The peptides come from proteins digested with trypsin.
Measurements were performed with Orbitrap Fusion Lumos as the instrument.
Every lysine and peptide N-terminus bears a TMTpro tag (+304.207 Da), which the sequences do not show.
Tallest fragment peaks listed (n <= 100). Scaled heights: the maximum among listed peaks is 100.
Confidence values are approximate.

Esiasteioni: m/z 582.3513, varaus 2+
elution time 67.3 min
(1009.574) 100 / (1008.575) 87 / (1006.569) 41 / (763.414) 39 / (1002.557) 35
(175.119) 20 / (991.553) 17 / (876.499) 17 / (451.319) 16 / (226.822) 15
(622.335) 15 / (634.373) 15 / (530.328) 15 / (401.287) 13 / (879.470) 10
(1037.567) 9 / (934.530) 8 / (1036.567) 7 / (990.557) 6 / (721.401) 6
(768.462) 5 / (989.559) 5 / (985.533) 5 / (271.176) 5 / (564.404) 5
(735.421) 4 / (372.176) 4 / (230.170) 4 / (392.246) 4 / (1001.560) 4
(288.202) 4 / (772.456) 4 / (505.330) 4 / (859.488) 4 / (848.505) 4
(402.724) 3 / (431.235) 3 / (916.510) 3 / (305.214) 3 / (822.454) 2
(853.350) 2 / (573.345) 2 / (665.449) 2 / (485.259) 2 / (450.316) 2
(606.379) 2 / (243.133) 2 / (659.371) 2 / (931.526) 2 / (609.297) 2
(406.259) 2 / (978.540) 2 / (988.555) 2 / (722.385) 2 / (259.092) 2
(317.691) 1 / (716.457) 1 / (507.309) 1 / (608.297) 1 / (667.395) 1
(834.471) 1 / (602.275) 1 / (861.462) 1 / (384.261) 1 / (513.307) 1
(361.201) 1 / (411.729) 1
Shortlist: {"SLEEIIR": "tentative", "SLEELIR": "tentative"}
Precursor neutral mass: 1162.688 Da
Marked peaks (top candidate): y1 at 175.119, y2 at 288.202, y3 at 401.287, y4 at 530.328, y5 at 659.371, y6 at 772.456, b1 at 392.246, b2 at 505.330, b3 at 634.373, b4 at 763.414, b5 at 876.499, y2-NH3 at 271.176, y3-NH3 at 384.261, y4-NH3 at 513.307, a3 at 606.379, a4 at 735.421, a5 at 848.505, prec-H2O(2+) at 573.345, internal-LEE at 372.176, internal-LEEI at 485.259, tag ion at 305.214